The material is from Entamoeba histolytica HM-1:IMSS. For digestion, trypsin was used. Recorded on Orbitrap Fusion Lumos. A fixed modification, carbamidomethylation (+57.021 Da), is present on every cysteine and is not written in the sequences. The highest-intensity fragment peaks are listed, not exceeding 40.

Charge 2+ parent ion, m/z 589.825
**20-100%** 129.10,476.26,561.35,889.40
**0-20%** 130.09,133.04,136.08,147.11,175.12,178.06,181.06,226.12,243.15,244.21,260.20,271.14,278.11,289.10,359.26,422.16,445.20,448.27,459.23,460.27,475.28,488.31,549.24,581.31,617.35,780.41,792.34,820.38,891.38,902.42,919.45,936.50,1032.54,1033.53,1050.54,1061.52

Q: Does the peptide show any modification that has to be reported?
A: None to report.

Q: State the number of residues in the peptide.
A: The peptide is 10 residues long.

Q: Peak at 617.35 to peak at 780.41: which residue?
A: Difference 163.06, in line with tyrosine (Y) (residue mass 163.06).

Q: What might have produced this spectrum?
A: KNGVYEEVLK
Confidence in the match: 99%

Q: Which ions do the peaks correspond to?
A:
129.10: y1-H2O
130.09: y1-NH3
136.08: Y immonium
147.11: y1
226.12: b2-NH3
243.15: b2
260.20: y2
271.14: int. NGV
359.26: y3
422.16: int. YEE
488.31: y4
581.31: p-NH3 2+
617.35: y5
780.41: y6
820.38: b7
902.42: b8-NH3
919.45: b8
936.50: y8
1032.54: b9
1033.53: y9-NH3
1050.54: y9

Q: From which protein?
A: NADP-dependent alcohol dehydrogenase 3 (ADH3, Q24857), residues 47 to 56 (other genes whose proteins hold it: 1).

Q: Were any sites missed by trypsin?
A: The sequence shows 1: after K1.

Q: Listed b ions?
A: b2, b7, b8 and b9.